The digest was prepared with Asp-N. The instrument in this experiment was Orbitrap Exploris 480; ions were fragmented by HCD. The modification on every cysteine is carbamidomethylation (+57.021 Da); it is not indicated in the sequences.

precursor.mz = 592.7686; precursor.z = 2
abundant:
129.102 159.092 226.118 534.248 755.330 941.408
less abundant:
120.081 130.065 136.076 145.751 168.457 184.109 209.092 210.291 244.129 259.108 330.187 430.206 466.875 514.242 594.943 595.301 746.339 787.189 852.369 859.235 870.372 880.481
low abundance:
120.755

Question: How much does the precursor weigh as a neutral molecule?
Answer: 1183.523 Da, which is the difference m/z − 1.00728 multiplied by 2.

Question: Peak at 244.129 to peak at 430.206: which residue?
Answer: The residue matching the gap of 186.077 is tryptophan (W), residue mass 186.079.

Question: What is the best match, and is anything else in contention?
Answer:
- DKWCRYWA - high

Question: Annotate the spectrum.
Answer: 136.08 (immonium Y) | 159.09 (immonium W) | 226.12 (b2-H2O+) | 244.13 (b2+) | 430.21 (b3+) | 595.30 (y4+) | 746.34 (b5+) | 755.33 (y5+) | 941.41 (y6+)

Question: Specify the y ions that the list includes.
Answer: y4, y5 and y6.

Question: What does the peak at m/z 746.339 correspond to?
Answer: m/z 746.339 is labelled b5+, which refers to the first 5 residues (DKWCR), charge 1+.

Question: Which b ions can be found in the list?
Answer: b2, b3 and b5.

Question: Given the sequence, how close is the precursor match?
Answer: Calculation gives m/z 592.7689, hence an error of -0.5 ppm.